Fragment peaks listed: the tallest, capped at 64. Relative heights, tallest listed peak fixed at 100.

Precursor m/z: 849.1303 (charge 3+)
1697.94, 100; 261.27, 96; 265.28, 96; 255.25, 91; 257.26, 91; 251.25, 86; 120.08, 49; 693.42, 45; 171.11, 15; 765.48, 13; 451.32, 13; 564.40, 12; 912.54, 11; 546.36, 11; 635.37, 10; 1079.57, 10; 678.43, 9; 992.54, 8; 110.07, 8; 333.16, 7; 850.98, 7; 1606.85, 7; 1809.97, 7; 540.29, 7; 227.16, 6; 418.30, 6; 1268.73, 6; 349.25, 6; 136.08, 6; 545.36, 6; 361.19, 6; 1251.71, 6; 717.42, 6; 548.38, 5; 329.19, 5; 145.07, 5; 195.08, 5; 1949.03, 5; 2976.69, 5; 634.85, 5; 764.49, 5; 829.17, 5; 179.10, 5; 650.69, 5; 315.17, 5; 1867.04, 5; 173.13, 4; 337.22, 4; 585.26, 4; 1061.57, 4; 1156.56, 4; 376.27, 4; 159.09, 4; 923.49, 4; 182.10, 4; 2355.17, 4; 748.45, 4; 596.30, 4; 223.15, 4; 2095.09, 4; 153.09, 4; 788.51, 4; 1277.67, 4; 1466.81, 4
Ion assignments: {"y(1) +K[+304.2071]": 451.32, "y(2) +L": 564.40, "y(4) +SN": 765.48, "y(5) +F": 912.54, "y(9)": 1268.73, "y(9)²⁺": 634.85, "y(11) +PT": 1466.81, "b(1) +[+304.2071]-L": 418.30, "b(2) +Q": 546.36, "b(3) +F": 693.42, "b(6) +PSD": 992.54, "b(7) +S": 1079.57, "b(9) +PT": 1277.67, "b(17)": 2095.09, "y(4)-NH3": 748.45, "y(9)-NH3": 1251.71, "b(7)-H2O": 1061.57, "immonium F": 120.08}
Possible sequences:
1. [+304.2071]-LQFPSDSPTPTGTFSNLK[+304.2071] | very high
Modifications: a TMTpro tag on the N-terminus and a TMTpro tag on K18
Calculated mass: 2544.3721 Da
Bond coverage: 10 of 17
Observed mass: 2544.369 Da

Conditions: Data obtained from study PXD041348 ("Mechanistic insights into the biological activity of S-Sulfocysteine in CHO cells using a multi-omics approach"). Organism: Cricetulus griseus. Digestion was done with trypsin. Mass spectrometer used: timsTOF Pro.